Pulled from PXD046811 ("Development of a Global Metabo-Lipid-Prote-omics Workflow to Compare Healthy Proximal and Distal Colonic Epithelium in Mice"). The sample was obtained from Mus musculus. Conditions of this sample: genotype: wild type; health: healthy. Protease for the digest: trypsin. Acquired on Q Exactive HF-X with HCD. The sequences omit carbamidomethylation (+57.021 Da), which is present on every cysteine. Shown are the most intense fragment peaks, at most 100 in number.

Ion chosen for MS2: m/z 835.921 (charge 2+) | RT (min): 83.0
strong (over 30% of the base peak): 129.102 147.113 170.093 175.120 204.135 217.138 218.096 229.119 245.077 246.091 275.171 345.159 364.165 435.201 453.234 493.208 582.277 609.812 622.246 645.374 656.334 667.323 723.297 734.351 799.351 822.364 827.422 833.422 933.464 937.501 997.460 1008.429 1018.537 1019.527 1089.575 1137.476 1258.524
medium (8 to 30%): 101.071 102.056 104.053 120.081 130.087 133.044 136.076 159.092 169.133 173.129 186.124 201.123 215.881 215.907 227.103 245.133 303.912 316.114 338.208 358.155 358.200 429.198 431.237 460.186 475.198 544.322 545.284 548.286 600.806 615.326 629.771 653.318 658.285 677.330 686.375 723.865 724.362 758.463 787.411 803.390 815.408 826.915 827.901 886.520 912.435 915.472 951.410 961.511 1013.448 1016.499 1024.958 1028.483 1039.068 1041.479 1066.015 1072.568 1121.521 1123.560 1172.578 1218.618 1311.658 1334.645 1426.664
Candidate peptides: {"[Gln->pyro-Glu]-QILDEAGKVGELCAGK": 0.90}
Modified residues: cyclisation to pyroglutamate on the N-terminus
Formula: C71H119N19O25S
Theoretical neutral mass: 1669.8345 Da
Intensity explained: 39%
Cleavages seen: 14 of 15
From protein: Vinculin (Vcl, Q64727)
Position in protein: 301-316
Protein's organism: Mus musculus
Neutral mass: 1669.827 Da
Residues the ladder does not order: Q1-I2
Fragment annotation: 734.351 [y_7]; 129.102 [y_1-18]; 1018.537 [y_10]; 833.422 [y_8]; 204.135 [y_2]; 453.234 [b_4]; 275.171 [y_3]; 1089.575 [y_11]; 609.812 [y_12^2]; 147.113 [y_1]; 582.277 [b_5]; 435.201 [y_4]; 937.501 [b_9]; 667.323 [y_13^2]; 827.422 [prec-18^2 M+1]; 548.286 [y_5]; 316.114 [int DEA]; 545.284 [y_11^2]; 102.056 [E immonium]; 186.124 [y_2-18]; 338.208 [b_3]; 130.087 [y_1-17]; 961.511 [y_9]; 101.071 [Q immonium]; 826.915 [prec-18^2]; 724.362 [y_14^2 M+1]; 723.865 [y_14^2]; 815.408 [y_8-18]; 653.318 [b_6]; 429.198 [int LDEA]; 600.806 [y_12-18^2]; 133.044 [C(cam) immonium]; 1218.618 [y_12]; 1123.560 [b_11]; 677.330 [y_6]
Apparently also in the isolation window: NMVDPKDIDDDLEGEVTEECGK [z=3] - 246.091 [b_2]; 345.159 [b_3]; 364.165 [y_3]; 460.186 [b_4]; 493.208 [y_4]; 723.297 [y_6]; 822.364 [y_7]; 951.410 [y_8]; 1008.429 [y_9]; 1137.476 [y_10]; 1258.524 [b_11]